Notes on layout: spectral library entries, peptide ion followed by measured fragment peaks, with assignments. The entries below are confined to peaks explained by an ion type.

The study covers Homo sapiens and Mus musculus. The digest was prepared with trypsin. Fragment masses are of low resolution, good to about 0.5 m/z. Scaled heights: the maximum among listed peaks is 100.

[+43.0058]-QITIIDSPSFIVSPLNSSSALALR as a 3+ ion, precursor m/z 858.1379
368.3 10 b3-H2O+
386.2 5 b3+
472.3 5 y4+
481.3 18 b4-H2O+
499.4 9 b4+
500.5 3 b4+ 13C
608.7 7 y12++
630.4 3 y6+
727.5 4 b6+
814.7 9 b7+
880.2 13 y17++
981.4 13 y19++ or b9-NH3+
1037.9 100 y20++
1094.5 13 y21++
1128.6 10 y11+ or b10-NH3+
1145.6 17 b10+
1199.9 6 b23++
1215.8 11 y12+
1216.9 7 y12+ 13C
1241.8 4 b11-NH3+
1315.0 4 y13+
1357.9 5 b12+
1359.0 3 b12+ 13C
ID confidence: 0.90